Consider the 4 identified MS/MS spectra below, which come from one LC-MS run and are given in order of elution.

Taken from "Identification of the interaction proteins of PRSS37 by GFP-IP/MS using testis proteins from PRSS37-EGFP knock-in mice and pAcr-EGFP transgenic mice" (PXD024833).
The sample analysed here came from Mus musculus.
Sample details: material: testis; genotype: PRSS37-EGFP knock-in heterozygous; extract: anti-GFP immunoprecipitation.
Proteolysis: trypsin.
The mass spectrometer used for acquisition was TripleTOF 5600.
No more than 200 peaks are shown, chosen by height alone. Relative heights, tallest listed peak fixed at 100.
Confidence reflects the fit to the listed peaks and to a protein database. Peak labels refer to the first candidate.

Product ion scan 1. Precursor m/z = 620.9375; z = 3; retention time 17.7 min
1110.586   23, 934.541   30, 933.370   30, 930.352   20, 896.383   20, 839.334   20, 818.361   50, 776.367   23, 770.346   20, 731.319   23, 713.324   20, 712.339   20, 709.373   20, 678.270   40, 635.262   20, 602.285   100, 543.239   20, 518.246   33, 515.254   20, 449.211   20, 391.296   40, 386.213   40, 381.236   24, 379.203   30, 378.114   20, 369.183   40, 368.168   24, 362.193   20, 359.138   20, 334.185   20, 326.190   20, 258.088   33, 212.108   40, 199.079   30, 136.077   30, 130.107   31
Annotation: 386.213: y(3), 515.254: y(4), 602.285: y(5), 731.319: y(6), 818.361: y(7), 379.203: b(3), 930.352: b(8), 369.183: y(3)-NH3, 713.324: y(6)-H2O, 449.211: b(4)-NH3
Likeliest peptide: QLHSSC(cam)GC(cam)LSESEPNR 90%

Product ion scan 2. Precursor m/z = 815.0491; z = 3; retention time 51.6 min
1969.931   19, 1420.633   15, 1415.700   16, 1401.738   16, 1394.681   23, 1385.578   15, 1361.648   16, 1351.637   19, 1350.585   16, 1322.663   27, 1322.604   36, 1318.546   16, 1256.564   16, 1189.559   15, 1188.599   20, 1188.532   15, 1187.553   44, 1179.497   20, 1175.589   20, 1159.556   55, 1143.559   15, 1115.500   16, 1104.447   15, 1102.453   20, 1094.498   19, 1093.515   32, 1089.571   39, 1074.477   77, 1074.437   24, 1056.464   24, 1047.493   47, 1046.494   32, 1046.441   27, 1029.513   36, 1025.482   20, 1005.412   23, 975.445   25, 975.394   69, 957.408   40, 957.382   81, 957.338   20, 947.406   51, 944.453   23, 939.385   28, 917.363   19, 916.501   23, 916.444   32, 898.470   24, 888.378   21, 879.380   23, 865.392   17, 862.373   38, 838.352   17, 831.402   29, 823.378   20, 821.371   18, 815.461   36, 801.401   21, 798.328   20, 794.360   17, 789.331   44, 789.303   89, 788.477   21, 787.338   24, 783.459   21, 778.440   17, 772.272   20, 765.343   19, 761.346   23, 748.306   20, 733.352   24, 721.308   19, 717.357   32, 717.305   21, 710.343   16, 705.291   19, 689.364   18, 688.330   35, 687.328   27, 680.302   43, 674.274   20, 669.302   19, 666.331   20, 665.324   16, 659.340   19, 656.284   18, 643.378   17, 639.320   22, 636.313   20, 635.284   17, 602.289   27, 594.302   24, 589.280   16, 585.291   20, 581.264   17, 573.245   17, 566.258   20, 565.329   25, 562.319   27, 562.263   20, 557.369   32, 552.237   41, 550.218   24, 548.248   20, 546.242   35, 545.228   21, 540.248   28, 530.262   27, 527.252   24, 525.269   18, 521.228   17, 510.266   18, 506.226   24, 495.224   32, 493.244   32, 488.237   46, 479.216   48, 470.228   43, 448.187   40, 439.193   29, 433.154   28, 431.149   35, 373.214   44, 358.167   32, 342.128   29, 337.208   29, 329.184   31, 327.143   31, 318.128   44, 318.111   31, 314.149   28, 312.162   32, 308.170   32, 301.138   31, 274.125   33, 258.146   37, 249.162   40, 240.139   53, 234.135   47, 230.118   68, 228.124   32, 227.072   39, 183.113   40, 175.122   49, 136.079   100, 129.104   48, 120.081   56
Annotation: 552.237: y(4), 680.302: y(5), 879.380: y(7), 1093.515: y(9), 1256.564: y(10), 448.187: b(3), 545.228: b(4), 674.274: b(5), 789.303: b(6), 888.378: b(7), 975.394: b(8), 1074.477: b(9), 1187.553: b(10), 129.104: y(1)-H2O, 258.146: y(2)-H2O, 488.237: y(4)-CH4SO, 687.328: y(6)-CH4SO, 862.373: y(7)-NH3, 1351.637: y(11)-H2O, 431.149: b(3)-NH3, 772.272: b(6)-NH3, 957.382: b(8)-H2O, 1056.464: b(9)-H2O, 947.406: a(8), 1159.556: a(10), 342.128: internal PED
Likeliest peptide: C(cam)MRPEDVSVLYITQAQEM(ox)EK 99%

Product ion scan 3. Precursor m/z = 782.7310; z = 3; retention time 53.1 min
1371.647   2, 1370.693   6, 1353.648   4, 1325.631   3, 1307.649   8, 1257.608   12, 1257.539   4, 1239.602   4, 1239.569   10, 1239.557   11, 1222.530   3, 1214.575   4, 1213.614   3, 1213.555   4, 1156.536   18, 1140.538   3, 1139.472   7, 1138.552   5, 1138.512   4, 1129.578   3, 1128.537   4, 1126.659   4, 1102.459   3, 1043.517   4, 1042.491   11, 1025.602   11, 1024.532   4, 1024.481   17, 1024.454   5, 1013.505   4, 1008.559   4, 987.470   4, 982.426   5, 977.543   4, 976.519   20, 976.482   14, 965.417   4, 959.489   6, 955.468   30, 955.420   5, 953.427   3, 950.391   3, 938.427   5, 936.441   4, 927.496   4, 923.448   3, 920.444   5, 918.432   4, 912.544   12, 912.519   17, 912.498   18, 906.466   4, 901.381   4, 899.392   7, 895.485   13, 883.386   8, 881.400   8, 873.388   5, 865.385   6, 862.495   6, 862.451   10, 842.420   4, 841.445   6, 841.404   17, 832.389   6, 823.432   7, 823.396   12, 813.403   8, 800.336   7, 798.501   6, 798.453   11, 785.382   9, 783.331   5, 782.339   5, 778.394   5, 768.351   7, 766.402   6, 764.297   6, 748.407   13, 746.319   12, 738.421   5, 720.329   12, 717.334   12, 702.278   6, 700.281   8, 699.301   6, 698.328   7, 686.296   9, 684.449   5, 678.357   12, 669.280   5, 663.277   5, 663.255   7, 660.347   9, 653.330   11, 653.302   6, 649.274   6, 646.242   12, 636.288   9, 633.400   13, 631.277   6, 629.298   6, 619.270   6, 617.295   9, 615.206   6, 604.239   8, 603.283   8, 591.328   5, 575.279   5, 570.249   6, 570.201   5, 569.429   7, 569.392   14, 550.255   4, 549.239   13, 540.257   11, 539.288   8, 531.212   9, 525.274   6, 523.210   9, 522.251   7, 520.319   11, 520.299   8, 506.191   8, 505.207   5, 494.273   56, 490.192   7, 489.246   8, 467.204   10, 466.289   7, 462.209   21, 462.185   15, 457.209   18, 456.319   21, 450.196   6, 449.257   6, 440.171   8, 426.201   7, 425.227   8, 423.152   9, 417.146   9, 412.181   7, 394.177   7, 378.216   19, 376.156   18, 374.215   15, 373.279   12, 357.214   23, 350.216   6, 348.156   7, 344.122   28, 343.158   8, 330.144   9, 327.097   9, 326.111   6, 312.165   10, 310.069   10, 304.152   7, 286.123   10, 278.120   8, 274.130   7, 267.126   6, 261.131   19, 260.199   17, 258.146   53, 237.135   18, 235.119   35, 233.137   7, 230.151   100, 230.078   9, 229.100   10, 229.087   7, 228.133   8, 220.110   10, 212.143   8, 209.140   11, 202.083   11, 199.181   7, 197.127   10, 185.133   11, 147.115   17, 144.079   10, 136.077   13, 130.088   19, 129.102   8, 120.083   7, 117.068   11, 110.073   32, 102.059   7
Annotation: 147.115: y(1), 260.199: y(2), 748.407: y(6), 862.451: y(7), 976.482: y(8), 376.156: b(3), 1257.608: b(10), 1370.693: b(11), 129.102: y(1)-H2O, 130.088: y(1)-NH3, 1239.602: b(10)-H2O, 348.156: a(3), 110.073: immonium H, 136.077: immonium Y
Likeliest peptide: M(ox)DIRPNHTIYINNMNDKIK 90%

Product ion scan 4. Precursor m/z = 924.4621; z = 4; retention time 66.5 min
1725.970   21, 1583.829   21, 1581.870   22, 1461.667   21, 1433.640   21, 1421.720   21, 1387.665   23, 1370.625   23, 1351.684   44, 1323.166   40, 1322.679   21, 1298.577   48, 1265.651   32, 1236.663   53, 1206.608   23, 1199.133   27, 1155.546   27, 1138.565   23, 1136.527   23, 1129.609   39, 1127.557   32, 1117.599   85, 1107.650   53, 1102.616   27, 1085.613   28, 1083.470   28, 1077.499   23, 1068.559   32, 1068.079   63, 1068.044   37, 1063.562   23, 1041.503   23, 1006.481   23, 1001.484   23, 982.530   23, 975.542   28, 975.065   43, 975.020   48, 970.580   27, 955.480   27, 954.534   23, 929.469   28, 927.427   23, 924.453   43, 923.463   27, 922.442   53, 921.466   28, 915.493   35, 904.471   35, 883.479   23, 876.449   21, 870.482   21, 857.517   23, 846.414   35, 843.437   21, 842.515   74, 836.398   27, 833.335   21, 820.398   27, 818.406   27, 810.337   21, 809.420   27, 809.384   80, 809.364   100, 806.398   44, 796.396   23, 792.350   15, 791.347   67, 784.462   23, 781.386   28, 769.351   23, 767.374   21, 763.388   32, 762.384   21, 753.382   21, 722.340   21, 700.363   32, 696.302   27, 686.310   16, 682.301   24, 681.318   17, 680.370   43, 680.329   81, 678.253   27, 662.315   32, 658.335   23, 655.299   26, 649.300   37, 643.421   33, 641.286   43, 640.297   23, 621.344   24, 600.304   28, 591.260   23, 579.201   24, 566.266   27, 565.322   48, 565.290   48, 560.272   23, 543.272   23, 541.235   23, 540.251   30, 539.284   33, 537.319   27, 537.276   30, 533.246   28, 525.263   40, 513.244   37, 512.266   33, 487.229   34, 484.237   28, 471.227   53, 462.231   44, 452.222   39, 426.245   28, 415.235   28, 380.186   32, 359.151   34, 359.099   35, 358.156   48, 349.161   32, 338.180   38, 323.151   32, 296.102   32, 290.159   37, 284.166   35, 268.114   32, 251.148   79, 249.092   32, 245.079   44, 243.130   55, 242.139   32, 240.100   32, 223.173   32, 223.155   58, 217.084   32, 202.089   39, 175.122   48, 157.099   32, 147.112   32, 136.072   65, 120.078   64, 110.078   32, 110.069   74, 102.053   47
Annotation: 175.122: y(1), 643.421: y(5), 842.515: y(7), 970.580: y(8), 1107.650: y(9), 1236.663: y(10), 1351.684: y(11), 975.020: y(16)(2+), 1068.079: y(18)(2+), 1117.599: y(19)(2+), 1199.133: y(20)(2+), 1322.679: y(22)(2+), 251.148: b(2), 338.180: b(3), 452.222: b(4), 565.322: b(5), 680.329: b(6), 809.384: b(7), 1298.577: b(11), 820.398: b(21)(3+), 1136.527: b(29)(3+), 662.315: b(6)-H2O, 904.471: b(8)-H2O, 641.286: b(11)-NH3(2+), 223.155: a(2), 537.319: a(5), 781.386: a(7), 110.069: immonium H
Likeliest peptide: HLSNLDELESC(cam)YVADVQTIRDEHQQALELLR 99%